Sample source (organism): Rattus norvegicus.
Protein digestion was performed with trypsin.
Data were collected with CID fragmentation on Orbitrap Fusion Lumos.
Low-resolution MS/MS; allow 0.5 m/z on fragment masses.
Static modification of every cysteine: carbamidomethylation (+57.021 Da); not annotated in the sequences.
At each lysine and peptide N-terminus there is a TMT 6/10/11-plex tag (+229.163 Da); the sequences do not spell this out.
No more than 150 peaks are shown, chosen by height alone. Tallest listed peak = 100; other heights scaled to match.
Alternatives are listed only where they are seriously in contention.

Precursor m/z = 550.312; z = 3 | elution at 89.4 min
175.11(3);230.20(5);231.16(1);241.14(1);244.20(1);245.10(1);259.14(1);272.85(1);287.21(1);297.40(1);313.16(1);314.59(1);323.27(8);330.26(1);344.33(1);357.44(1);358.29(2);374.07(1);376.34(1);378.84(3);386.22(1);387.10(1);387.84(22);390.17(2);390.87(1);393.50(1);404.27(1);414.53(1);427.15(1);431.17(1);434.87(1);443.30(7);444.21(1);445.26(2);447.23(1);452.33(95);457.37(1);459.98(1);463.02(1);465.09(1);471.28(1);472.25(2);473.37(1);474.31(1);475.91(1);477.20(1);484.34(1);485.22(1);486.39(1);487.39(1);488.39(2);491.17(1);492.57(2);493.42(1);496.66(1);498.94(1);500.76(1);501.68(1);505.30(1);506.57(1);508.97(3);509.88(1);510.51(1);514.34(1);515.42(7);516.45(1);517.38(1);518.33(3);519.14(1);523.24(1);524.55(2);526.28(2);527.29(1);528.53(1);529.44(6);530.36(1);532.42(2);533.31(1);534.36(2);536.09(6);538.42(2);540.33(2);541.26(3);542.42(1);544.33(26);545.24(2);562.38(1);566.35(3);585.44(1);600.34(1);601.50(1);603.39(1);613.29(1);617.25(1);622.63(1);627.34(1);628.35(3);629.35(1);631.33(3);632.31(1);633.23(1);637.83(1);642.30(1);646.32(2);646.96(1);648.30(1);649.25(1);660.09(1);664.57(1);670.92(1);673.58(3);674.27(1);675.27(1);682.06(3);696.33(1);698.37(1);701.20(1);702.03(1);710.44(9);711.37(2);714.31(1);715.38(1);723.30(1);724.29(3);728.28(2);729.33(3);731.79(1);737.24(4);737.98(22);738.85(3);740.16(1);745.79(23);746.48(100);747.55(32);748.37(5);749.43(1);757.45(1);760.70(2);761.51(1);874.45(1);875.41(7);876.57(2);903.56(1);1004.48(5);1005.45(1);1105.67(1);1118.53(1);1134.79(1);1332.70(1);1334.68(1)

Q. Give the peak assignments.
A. y1 175.11; y2 532.42; y3++ 323.27; y4++ 387.84; y5++ 452.33; y10++ 682.06; b2 358.29; b3 445.26; b4 544.33; b5 631.33; b6 746.48; b7 875.41; b8 1004.48; b10++ 737.98; y2-NH3 515.42; y3-NH3 628.35; y5-H2O++ 443.30; y2-NH3 isotope 516.45; y2 isotope 533.31; b4 isotope 545.24; y3-NH3 isotope 629.35; b5 isotope 632.31; b6 isotope 747.55; b7 isotope 876.57; b8 isotope 1005.45

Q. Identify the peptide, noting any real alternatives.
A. {"GASVSDEELKR": "99%"}